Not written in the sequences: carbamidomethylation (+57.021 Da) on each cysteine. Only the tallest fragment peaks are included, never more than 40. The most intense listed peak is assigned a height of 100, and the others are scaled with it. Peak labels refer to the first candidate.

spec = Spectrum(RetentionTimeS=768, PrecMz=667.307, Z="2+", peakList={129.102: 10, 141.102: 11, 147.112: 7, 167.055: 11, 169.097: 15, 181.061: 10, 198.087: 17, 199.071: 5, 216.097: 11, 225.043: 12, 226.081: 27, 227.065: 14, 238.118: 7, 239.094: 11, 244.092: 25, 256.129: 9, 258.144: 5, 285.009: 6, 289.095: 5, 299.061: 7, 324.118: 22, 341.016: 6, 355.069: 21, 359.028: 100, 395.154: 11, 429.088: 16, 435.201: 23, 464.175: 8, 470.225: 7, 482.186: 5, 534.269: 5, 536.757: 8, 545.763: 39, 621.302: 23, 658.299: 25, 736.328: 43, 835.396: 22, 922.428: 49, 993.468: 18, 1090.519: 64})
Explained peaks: y1 = 147.112, y3 = 435.201, y4 = 534.269, y5 = 621.302, y6 = 736.328, y7 = 835.396, y8 = 922.428, y9 = 993.468, y10 = 1090.519, y10(2+) = 545.763, b2 = 244.092, y1-H2O = 129.102, y2-NH3 = 258.144, y10-H2O(2+) = 536.757, b2-H2O = 226.081, b2-NH3 = 227.065, b3-NH3 = 324.118, b4-NH3 = 395.154, b5-NH3 = 482.186, a2 = 216.097, precursor-H2O(2+) = 658.299, PA-CO internal = 141.102, PA internal = 169.097, PAS-H2O internal = 238.118, PAS internal = 256.129, CQ internal = 289.095, PASVD internal = 470.225
Sequences that fit:
1. QDPASVDSVCQK, 99%
PTMs: only the fixed ones
Elemental formula: C53H88N16O22S
Calculated monoisotopic mass: 1332.5980 Da
Matched intensity: 69%
Bond coverage: 9 of 11
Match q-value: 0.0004
Stretches of unproven order: Q1-D2, C10-Q11

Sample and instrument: Digest: trypsin. The spectra were recorded with HCD fragmentation.